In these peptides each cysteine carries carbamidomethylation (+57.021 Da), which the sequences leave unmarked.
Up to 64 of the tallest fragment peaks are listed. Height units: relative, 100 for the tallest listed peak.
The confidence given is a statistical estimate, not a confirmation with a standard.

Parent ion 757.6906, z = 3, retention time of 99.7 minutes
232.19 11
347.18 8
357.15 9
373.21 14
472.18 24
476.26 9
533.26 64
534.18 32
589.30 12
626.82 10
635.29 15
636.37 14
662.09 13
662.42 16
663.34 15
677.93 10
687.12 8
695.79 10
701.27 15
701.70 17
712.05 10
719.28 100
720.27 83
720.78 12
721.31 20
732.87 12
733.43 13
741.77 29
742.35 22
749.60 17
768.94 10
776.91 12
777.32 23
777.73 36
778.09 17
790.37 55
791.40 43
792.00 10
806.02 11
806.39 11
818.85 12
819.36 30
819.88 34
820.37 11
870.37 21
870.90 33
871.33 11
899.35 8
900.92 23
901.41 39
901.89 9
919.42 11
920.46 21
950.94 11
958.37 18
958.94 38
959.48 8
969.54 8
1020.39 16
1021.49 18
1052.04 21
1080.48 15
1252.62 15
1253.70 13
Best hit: LGWDYPLHLGVTEAGEGEDGR
ID confidence: 0.99
PTMs: none
Elemental formula: C100H147N27O34
Mass error: -4.6 ppm
Share of listed intensity explained: 41%
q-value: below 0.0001
Measured neutral mass: 2270.050 Da
Residues the ladder does not order: L1-W3, P6-V11, G20-R21
Assigned peaks: 232.19 -> y2, 347.18 -> y3, 357.15 -> b3, 472.18 -> b4, 476.26 -> y4, 533.26 -> y5, 626.82 -> b11^2, 635.29 -> b5, 662.42 -> y6, 701.27 -> y7-18 or y19^3, 719.28 -> y7, 741.77 -> b13^2, 777.32 -> b14^2, 790.37 -> y8, 819.36 -> y16^2, 870.37 -> b16^2, 900.92 -> y17^2, 901.41 -> y9-18, 919.42 -> y9, 958.37 -> y18^2, 1020.39 -> y10

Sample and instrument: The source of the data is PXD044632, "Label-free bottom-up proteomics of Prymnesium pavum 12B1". The sample is from Prymnesium parvum. Recorded for this sample: strain: 12B1; material: lyophilized cell pellet; extract: tryptic peptides (urea/SDS lysate). Enzyme used for proteolysis: trypsin. Instrument and fragmentation method: Orbitrap Fusion, CID. Low-resolution MS/MS; allow 0.5 m/z on fragment masses.